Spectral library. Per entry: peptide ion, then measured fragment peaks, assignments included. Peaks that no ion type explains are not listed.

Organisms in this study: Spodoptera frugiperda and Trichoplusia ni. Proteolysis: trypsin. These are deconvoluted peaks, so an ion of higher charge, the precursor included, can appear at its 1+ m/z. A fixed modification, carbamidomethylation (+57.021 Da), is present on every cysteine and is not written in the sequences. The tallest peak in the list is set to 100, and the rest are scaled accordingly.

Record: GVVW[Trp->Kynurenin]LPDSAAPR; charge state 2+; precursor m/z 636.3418
129.102; 23.0 a(2),
157.097; 14.5 b(2),
175.119; 19.4 y(1),
255.145; 9.5 y(2)-NH3,
256.166; 9.7 b(3),
272.172; 6.6 y(2),
442.193; 3.1 PDSAA internal,
501.278; 39.6 y(5),
616.304; 3.8 y(6),
656.373; 4.0 b(6),
696.331; 3.6 y(7)-NH3,
713.358; 100.0 y(7),
826.442; 19.0 y(8),
999.491; 5.9 y(9)-NH3,
1016.518; 17.3 y(9)
Match confidence: fairly confident, 90%

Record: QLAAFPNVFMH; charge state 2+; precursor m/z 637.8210
110.072; 53.0 immonium H,
120.081; 82.1 immonium F,
156.077; 100.0 y(1),
157.133; 13.8 LA-CO internal,
185.129; 9.8 LA internal,
212.103; 39.1 PN internal,
214.155; 63.5 a(2),
224.139; 18.8 b(2)-H2O,
225.123; 10.3 b(2)-NH3,
242.150; 23.7 b(2),
287.117; 33.9 y(2),
295.177; 10.8 b(3)-H2O,
296.160; 73.4 b(3)-NH3,
311.172; 52.5 PNV internal,
313.187; 14.7 b(3),
366.214; 13.6 b(4)-H2O,
367.197; 16.8 b(4)-NH3,
434.187; 29.8 y(3),
458.241; 34.2 FPNV internal,
513.283; 24.7 b(5)-H2O,
533.255; 10.8 y(4),
589.280; 11.2 PNVFM internal,
647.301; 9.2 y(5),
724.380; 25.0 b(7)-H2O,
727.317; 9.1 y(6)-NH3,
744.350; 66.2 y(6),
891.418; 12.3 y(7)
Match confidence: confident, 99%

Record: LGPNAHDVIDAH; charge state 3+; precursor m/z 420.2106
110.072; 95.1 immonium H,
143.118; 12.2 a(2),
156.077; 100.0 y(1),
171.113; 11.7 b(2),
209.104; 16.9 y(2)-H2O,
227.114; 38.0 y(2),
269.124; 4.7 GPN internal,
283.140; 6.9 PNA internal,
324.130; 7.5 y(3)-H2O,
342.141; 13.0 y(3),
455.225; 8.7 y(4),
535.226; 16.4 PNAHD internal,
554.293; 6.0 y(5),
634.295; 7.5 PNAHDV internal,
651.310; 8.3 y(6)-H2O,
669.320; 10.3 y(6),
806.378; 16.1 y(7)
Match confidence: confident, 99%

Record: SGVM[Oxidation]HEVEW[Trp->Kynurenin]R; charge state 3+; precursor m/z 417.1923
110.072; 67.0 immonium H,
117.066; 31.5 a(2),
145.061; 22.2 b(2),
158.091; 11.3 y(1)-NH3,
175.119; 67.8 y(1),
226.119; 7.8 b(3)-H2O,
244.129; 7.9 b(3),
348.165; 20.8 y(2)-NH3,
365.193; 50.1 y(2),
494.234; 30.6 y(3),
593.305; 44.3 y(4),
704.333; 15.8 y(5)-H2O,
722.346; 68.0 y(5),
859.406; 100.0 y(6),
942.443; 44.9 y(7)-CH4SO,
1006.440; 21.7 y(7),
1098.531; 24.2 y(9)-CH4SO
Match confidence: fairly confident, 90%